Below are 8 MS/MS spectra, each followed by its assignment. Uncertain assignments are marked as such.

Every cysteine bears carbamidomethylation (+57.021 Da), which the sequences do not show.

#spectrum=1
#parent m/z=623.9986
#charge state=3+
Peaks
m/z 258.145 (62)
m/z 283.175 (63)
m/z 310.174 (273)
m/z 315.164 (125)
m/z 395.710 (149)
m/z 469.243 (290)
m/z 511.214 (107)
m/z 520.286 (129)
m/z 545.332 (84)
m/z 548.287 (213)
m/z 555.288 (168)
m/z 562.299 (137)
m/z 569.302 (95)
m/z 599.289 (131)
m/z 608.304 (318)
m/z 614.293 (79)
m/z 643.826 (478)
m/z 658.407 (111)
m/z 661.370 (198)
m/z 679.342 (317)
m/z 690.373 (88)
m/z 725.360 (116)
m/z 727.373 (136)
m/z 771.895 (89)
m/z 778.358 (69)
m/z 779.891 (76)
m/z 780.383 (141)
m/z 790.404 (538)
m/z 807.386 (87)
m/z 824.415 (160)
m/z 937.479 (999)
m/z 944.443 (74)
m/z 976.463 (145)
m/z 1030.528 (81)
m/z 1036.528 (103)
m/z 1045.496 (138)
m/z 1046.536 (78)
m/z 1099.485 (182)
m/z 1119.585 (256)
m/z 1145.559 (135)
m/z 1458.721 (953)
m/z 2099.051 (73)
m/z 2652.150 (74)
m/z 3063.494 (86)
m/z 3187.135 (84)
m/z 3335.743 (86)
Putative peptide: KGNYVYVCDIIVLGEK
Assignment confidence: probable, 90%
PTMs: only the fixed ones
Molecular formula: C85H136N20O25S
Explained intensity: 12%
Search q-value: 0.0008
What each peak is: 258.145 = y2-H2O, 315.164 = y3-H2O, 545.332 = y5, 562.299 = b5, 658.407 = y6, 725.360 = b6, 824.415 = b7, 1046.536 = y9, 1099.485 = b9

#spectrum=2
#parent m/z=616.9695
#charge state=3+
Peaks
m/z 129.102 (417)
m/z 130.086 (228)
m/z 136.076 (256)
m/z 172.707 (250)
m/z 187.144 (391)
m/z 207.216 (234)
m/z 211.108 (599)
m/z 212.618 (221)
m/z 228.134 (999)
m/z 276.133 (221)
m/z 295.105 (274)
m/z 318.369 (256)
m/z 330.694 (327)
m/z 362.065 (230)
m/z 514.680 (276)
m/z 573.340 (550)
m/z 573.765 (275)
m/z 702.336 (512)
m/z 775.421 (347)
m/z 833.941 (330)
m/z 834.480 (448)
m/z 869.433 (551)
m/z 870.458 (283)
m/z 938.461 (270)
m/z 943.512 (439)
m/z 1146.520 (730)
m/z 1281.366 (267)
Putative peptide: VQFATGVNYFKDCATK
Assignment confidence: probable, 90%
PTMs: only the fixed ones
Molecular formula: C83H125N21O25S
Explained intensity: 47%
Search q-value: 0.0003
What each peak is: 129.102 = y1-H2O, 130.086 = y1-NH3, 136.076 = Imm-Y, 211.108 = b2-NH3, 228.134 = b2, 276.133 = int(QF), 573.765 = y9++, 702.336 = y12++, 869.433 = y7, 1146.520 = y9

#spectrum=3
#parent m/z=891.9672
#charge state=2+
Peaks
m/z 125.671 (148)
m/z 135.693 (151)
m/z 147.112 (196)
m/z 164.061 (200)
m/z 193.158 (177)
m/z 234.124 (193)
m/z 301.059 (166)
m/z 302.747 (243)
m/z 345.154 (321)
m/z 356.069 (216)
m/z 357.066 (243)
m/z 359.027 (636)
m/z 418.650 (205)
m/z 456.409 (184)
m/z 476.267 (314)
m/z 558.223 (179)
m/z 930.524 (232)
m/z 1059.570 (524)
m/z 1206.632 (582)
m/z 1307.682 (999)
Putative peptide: LTNFTFENLNIETVK
Assignment confidence: probable, 90%
PTMs: none
Molecular formula: C81H127N19O26
Explained intensity: 47%
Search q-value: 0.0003
What each peak is: 147.112 = y1, 476.267 = y4, 930.524 = y8, 1059.570 = y9, 1206.632 = y10, 1307.682 = b11

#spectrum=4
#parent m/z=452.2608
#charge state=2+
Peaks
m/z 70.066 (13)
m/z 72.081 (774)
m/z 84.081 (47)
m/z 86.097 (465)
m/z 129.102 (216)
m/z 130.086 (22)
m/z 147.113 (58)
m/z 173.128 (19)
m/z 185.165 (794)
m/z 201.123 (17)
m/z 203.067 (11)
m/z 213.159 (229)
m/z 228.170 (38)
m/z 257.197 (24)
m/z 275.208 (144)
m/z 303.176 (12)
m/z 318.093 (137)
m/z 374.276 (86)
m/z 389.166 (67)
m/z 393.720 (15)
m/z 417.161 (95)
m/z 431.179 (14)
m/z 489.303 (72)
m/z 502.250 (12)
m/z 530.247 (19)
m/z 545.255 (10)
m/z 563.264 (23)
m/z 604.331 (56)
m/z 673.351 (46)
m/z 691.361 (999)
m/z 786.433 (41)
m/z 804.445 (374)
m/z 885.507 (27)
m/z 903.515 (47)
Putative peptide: VLSDDVKK
Assignment confidence: confident, 99%
PTMs: none
Molecular formula: C39H70N10O14
Explained intensity: 97%
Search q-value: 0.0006
What each peak is: 72.081 = Imm-V, 84.081 = Imm-K-NH3, 86.097 = Imm-L/I, 129.102 = y1-H2O, 130.086 = y1-NH3, 147.113 = y1, 173.128 = int(LS-CO), 185.165 = a2, 201.123 = int(LS), 203.067 = int(SD), 213.159 = b2, 228.170 = int(VK), 257.197 = y2-H2O, 275.208 = y2, 318.093 = int(SDD), 374.276 = y3, 393.720 = y7-H2O++, 417.161 = int(SDDV), 431.179 = int(LSDD), 489.303 = y4, 502.250 = a5, 530.247 = b5, 604.331 = y5, 673.351 = y6-H2O, 691.361 = y6, 786.433 = y7-H2O, 804.445 = y7, 903.515 = precursor

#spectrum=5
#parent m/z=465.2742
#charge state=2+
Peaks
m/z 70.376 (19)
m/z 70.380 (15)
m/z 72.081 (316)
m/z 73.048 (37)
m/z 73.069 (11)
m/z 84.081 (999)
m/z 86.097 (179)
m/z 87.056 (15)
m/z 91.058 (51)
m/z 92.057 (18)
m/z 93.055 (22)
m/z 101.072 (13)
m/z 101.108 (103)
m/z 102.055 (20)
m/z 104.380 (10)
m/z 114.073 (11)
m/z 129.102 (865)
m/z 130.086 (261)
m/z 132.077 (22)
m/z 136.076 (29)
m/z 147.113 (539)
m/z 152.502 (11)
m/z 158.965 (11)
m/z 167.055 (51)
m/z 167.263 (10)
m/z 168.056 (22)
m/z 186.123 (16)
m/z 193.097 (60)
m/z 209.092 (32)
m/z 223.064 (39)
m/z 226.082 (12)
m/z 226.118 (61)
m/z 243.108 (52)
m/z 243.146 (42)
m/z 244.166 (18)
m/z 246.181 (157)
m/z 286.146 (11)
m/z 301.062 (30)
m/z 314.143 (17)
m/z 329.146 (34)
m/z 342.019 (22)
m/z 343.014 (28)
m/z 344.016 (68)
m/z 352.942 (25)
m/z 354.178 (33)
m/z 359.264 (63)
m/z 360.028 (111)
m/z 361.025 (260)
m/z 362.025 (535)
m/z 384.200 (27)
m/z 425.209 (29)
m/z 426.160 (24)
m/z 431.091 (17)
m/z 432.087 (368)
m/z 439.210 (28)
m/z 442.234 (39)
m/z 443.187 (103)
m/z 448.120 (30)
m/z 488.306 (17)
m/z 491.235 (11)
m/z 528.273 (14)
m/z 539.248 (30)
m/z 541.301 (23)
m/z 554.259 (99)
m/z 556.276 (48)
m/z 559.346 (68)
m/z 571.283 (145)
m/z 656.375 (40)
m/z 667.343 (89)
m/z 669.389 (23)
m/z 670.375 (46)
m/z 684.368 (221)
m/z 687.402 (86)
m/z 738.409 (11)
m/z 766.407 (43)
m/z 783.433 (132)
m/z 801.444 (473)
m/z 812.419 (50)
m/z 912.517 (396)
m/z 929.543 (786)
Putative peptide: KNQAEIVK
Assignment confidence: confident, 99%
PTMs: none
Molecular formula: C40H72N12O13
Explained intensity: 69%
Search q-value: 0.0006
What each peak is: 72.081 = Imm-V, 84.081 = Imm-K-NH3, 86.097 = Imm-L/I, 87.056 = Imm-N, 101.072 = Imm-Q, 101.108 = a1, 102.055 = Imm-E, 129.102 = y1-H2O, 130.086 = y1-NH3, 147.113 = y1, 226.118 = b2-NH3, 243.146 = b2, 246.181 = y2, 286.146 = b5++, 314.143 = int(NQA), 329.146 = int(QAE), 354.178 = b3-NH3, 359.264 = y3, 425.209 = b4-NH3, 442.234 = b4, 443.187 = int(NQAE), 488.306 = y4, 554.259 = b5-NH3, 559.346 = y5, 571.283 = b5, 656.375 = a6, 667.343 = b6-NH3, 669.389 = y6-H2O, 670.375 = y6-NH3, 684.368 = b6, 687.402 = y6, 766.407 = b7-NH3, 783.433 = b7, 801.444 = y7, 929.543 = precursor

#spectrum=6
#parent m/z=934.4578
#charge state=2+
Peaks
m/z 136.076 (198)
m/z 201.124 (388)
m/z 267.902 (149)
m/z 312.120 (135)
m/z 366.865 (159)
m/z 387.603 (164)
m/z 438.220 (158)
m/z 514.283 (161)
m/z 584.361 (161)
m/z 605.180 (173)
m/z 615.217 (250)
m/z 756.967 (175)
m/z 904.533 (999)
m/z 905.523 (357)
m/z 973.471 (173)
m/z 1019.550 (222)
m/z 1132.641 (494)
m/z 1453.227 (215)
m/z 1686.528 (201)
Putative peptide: DIDGDGYIDPVIVYGTR
Assignment confidence: possible, 60%
What each peak is: 136.076 = Imm-Y, 201.124 = a2, 904.533 = y8, 1019.550 = y9, 1132.641 = y10

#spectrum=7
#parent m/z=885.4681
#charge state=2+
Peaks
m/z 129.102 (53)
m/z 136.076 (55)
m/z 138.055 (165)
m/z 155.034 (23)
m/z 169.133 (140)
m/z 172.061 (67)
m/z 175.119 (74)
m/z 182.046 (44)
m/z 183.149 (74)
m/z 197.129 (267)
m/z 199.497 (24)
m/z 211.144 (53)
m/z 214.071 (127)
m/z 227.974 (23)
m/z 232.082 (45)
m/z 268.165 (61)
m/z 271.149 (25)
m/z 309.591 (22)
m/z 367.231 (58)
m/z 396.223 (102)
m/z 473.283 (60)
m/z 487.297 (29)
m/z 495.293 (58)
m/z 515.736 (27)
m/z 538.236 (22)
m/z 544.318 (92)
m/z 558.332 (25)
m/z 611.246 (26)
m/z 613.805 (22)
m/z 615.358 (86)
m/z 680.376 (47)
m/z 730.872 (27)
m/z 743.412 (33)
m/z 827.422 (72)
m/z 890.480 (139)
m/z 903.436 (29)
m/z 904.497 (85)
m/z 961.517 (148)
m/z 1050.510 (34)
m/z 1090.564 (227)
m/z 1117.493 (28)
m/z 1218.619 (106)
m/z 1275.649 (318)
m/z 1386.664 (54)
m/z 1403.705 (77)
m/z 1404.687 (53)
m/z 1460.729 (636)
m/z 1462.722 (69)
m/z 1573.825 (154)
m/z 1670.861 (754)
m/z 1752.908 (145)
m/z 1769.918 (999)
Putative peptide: LPGVQVTTVDGSPGSEVK
Assignment confidence: possible, 60%
What each peak is: 129.102 = y1-H2O, 183.149 = a2, 211.144 = b2, 268.165 = b3, 367.231 = b4, 495.293 = b5, 1275.649 = y13, 1386.664 = y14-NH3, 1403.705 = y14

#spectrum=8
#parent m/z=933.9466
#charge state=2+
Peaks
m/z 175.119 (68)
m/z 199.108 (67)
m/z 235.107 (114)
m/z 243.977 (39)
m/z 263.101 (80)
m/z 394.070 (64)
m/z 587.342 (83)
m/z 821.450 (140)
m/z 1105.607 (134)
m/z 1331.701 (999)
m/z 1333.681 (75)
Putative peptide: DFDGTPEGNLAYGEIIR
Assignment confidence: probable, 90%
PTMs: none
Molecular formula: C82H123N21O29
Explained intensity: 90%
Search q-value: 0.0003
What each peak is: 175.119 = y1, 199.108 = int(TP), 235.107 = a2, 263.101 = b2, 587.342 = y5, 821.450 = y7, 1105.607 = y10, 1331.701 = y12

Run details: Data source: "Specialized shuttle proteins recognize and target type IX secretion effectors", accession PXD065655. Source organism: Flavobacterium johnsoniae. The protease here was trypsin. The instrument used was Q Exactive Plus. Peaks come from MaxQuant's processed lists, in which most multiply charged fragments are given as 1+.